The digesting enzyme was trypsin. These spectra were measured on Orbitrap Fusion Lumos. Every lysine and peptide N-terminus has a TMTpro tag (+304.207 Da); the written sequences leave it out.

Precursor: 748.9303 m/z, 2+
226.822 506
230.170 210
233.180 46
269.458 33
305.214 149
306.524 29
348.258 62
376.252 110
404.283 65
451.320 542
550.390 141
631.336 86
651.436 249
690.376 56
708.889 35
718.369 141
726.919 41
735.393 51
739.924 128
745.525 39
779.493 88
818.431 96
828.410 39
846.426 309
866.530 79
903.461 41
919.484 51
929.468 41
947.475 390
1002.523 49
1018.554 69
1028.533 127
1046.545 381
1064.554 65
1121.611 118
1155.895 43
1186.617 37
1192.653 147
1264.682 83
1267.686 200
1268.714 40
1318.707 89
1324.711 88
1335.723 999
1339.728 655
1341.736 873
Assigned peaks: y1 at 451.320, y2 at 550.390, y3 at 651.436, y4 at 779.493, y5 at 866.530, y8 at 1121.611, b1 at 376.252, b4 at 631.336, b5 at 718.369, b6 at 846.426, b7 at 947.475, b8 at 1046.545, b6-18 at 828.410, b7-18 at 929.468, b8-18 at 1028.533, a1 at 348.258, a5 at 690.376, a6 at 818.431, a7 at 919.484, a8 at 1018.554, prec-18^2+ at 739.924, intact tag at 305.214
Best match: AN(-17.03)GTSQTVK, probability 0.70
Precursor neutral mass: 1495.846 Da